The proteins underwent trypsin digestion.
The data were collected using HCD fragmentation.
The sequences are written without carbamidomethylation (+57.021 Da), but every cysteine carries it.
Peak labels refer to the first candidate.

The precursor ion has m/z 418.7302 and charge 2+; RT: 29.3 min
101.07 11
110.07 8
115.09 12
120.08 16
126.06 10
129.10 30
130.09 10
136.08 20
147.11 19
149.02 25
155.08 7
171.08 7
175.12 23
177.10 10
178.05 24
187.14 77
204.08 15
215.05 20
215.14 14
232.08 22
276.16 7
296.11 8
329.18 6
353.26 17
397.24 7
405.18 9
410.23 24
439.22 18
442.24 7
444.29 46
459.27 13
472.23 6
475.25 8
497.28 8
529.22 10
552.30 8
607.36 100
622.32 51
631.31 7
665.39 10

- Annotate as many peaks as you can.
  101.07 Imm-Q; 120.08 Imm-F; 129.10 y1-H2O; 130.09 y1-NH3; 147.11 y1; 187.14 a2; 215.14 b2; 329.18 y3-NH3; 405.18 int. FEQ; 475.25 y4; 622.32 y5

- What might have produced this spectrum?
  TLFEQAK (90%)

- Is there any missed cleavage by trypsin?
  Missed cleavages: none.

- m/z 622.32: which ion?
  The peak at m/z 622.32 is y5: the last 5 residues (FEQAK), charge 1+.

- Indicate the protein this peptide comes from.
  Deformed epidermal autoregulatory factor 1 homolog (DEAF1, O75398), residues 472 to 478.

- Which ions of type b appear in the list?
  b2.